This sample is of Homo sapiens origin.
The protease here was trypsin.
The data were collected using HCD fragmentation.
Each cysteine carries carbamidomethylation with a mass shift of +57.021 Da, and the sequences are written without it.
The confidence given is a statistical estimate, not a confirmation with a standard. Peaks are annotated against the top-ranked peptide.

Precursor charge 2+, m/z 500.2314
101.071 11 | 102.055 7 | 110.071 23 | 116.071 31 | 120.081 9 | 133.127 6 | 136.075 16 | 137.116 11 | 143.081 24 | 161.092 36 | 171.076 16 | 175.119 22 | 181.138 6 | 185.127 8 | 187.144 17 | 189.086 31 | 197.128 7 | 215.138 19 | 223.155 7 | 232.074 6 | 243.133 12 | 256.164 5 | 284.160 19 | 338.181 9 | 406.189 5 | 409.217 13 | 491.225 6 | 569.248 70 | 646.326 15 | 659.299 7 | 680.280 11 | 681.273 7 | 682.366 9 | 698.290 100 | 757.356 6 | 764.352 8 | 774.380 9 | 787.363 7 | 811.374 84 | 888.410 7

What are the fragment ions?
175.119: y1 +R | 338.181: y2 +Y | 409.217: y3 +A | 569.248: y4 +C | 698.290: y5 +E | 811.374: y6 +L | 406.189: y6^2 | 189.086: b2 +ST | 680.280: y5-H2O | 171.076: b2-H2O | 284.160: b3-H2O | 161.092: a2 | 491.225: precursor-H2O^2 | 187.144: TL-CO internal | 197.128: TL-H2O internal | 215.138: TL internal | 232.074: CA internal | 243.133: LE internal | 102.055: immonium E | 136.075: immonium Y

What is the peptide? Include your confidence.
STLECAYR (prob. 99%)

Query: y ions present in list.
y1, y2, y3, y4, y5 and y6.

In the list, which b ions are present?
b2.

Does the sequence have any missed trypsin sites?
Zero.

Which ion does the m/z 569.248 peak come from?
The m/z 569.248 peak is y4, meaning the last 4 residues (CAYR), charge 1+.